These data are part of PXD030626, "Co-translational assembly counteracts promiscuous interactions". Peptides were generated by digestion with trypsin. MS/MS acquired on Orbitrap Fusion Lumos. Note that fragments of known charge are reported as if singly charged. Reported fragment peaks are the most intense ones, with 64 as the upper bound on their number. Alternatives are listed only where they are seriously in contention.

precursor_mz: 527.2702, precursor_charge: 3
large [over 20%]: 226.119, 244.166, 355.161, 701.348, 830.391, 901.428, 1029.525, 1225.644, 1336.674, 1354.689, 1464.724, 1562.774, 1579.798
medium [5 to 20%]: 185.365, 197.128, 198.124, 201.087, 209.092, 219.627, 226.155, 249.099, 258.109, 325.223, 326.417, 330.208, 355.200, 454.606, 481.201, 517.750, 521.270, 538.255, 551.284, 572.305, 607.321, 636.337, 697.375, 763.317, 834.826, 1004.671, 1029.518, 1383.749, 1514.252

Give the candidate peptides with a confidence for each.
- PQEPVKAEEAEQPK: 0.99

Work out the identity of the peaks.
244.166 = y2, 572.305 = y5, 701.348 = y6, 830.391 = y7, 901.428 = y8, 1029.518 = y9, 1225.644 = y11, 1354.689 = y12, 226.119 = b2, 355.161 = b3, 551.284 = b5, 226.155 = y2-18, 355.200 = y3-17, 1336.674 = y12-18, 1464.724 = y13-18, 209.092 = b2-17, 198.124 = a2, 521.270 = precursor-18^3+, 1579.798 = precursor, 197.128 = internal PV, 201.087 = internal AE, 258.109 = internal QE, 325.223 = internal PVK

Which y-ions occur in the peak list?
y2, y5, y6, y7, y8, y9, y11 and y12.